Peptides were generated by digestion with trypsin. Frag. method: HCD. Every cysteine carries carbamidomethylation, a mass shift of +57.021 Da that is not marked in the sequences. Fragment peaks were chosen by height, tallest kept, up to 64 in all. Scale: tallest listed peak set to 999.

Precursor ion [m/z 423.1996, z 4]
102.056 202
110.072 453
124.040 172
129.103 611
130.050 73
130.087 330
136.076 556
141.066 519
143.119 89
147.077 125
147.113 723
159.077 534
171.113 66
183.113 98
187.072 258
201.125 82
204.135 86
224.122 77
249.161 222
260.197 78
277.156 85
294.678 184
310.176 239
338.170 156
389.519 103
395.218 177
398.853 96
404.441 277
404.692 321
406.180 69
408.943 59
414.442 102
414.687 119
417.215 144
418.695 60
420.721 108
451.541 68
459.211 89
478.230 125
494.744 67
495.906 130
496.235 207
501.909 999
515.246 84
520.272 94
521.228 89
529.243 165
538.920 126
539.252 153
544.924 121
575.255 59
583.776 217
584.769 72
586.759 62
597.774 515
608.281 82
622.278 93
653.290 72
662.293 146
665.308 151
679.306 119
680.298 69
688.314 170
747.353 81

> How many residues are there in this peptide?
Number of residues: 14.

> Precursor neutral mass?
By the relation M = (m/z − 1.00728) × 4, M is 1688.769 Da.

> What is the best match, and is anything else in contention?
GEAQRCPRCGAHYK
Estimated probability: 0.99

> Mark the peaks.
501.91  y12³⁺
147.11  y1
129.10  y1-H2O
136.08  immonium Y
159.08  a2
110.07  immonium H
130.09  y1-NH3
187.07  b2
310.18  y2
102.06  immonium E
147.08  y2-NH3²⁺
478.23  b8²⁺
544.92  y13³⁺
622.28  b11²⁺
224.12  y3²⁺
494.74  y8²⁺
586.76  b10²⁺
418.70  parent-H2O⁴⁺
408.94  y13⁴⁺